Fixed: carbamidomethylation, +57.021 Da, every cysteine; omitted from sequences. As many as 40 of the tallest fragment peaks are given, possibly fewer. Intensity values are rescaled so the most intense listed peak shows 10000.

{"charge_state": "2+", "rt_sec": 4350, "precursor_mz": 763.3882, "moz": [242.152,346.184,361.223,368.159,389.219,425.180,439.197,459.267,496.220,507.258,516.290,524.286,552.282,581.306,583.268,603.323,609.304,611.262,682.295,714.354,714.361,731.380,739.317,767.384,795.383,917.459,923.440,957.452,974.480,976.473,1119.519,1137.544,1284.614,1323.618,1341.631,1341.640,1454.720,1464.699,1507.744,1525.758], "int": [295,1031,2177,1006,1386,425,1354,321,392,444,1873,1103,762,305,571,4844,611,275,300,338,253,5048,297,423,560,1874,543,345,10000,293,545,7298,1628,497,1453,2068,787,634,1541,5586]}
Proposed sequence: AIGFYGWQSGLGNR
Confidence: very strong, 99%
PTMs: none; Formula: C70H100N20O19; Observed mass: 1524.762 Da; Order taken from the database: G12-R14
Peaks accounted for: 242.15 is b3 | 346.18 is y3 | 361.22 is a4 | 368.16 is internal-GFY | 389.22 is b4 | 425.18 is internal-GFYG | 459.27 is y4 | 516.29 is y5 | 524.29 is a5 | 552.28 is b5 | 581.31 is a6 | 603.32 is y6 | 609.30 is b6 | 714.35 is y7-NH3 | 731.38 is y7 | 767.38 is a7 | 795.38 is b7 | 917.46 is y8 | 923.44 is b8 | 957.45 is y9-NH3 | 974.48 is y9 | 1137.54 is y10 | 1284.61 is y11 | 1323.62 is y12-H2O | 1341.63 is y12 | 1454.72 is y13 | 1525.76 is p

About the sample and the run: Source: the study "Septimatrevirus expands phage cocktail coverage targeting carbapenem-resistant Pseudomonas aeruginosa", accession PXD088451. Cleaved with trypsin. MS/MS acquired on timsTOF HT.